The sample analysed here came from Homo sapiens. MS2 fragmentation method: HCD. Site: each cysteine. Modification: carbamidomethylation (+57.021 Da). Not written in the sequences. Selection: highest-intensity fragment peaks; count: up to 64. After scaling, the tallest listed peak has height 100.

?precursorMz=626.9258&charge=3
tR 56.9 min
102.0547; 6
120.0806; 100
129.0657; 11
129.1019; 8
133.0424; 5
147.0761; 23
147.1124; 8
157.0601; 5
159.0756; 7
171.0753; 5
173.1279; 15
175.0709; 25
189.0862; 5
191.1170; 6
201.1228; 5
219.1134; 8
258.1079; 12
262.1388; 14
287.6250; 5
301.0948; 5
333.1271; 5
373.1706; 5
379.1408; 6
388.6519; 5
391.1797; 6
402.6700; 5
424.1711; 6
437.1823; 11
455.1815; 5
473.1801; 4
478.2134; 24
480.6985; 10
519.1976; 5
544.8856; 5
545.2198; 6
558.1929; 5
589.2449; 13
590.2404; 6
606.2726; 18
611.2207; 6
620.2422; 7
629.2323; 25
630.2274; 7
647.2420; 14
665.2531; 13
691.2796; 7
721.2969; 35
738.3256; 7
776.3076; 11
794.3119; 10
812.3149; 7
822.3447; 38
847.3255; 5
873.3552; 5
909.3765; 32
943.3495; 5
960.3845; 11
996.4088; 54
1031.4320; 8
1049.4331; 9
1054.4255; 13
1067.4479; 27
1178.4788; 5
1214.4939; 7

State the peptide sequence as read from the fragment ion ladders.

A precursor at m/z 626.9258 with charge 3+ means a neutral mass of 1877.756 Da.

y ladder as read from the C-terminus, with water plus a proton (19.018) as the base:
y1 147.1124: +128.0946 = K
y2 262.1388: +115.0264 = D
y3 391.1797: +129.0409 = E
y4 478.2134: +87.0337 = S
y5 606.2726: +128.0592 = Q
y6 721.2969: +115.0243 = D
y7 822.3447: +101.0478 = T
y8 909.3765: +87.0318 = S
y9 996.4088: +87.0323 = S
y10 1067.4479: +71.0391 = A
Final y -> MH+: 811.31 = unidentified residues

b-ion ladder, read starting at the N-terminus, from a single proton (1.007):
b2 175.0709: +174.0636 = possibly S + S
b(n) 665.2531: +490.1822 = unidentified residues
b(n) 812.3149: +147.0618 = F

What the steps support is {174.0636}{490.1822}FASSTDQSEDK; they leave the rest open.

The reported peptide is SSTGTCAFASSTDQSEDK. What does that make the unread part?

174.0636 Da is SS, whose residues add up to 174.064.
490.1822 Da is TGTC[Carbamidomethyl]A, whose residues add up to 490.185.
Calculated mass 1877.759 Da; observed 1877.756 Da.

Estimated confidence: 99%
Identified fragments:
147.1124 y1
262.1388 y2
391.1797 y3
478.2134 y4
606.2726 y5
721.2969 y6
822.3447 y7
909.3765 y8
996.4088 y9
1067.4479 y10
175.0709 b2
665.2531 b7
812.3149 b8
129.1019 y1-H2O
373.1706 y3-H2O
589.2449 y5-NH3
402.6700 y7-H2O++
1049.4331 y10-H2O
157.0601 b2-H2O
258.1079 b3-H2O
647.2420 b7-H2O
794.3119 b8-H2O
147.0761 a2
159.0756 int. TG
171.0753 int. ST-H2O
189.0862 int. ST
191.1170 int. AF-CO
219.1134 int. AF
379.1408 int. CAF
102.0547 E immonium
120.0806 F immonium
133.0424 C(cam) immonium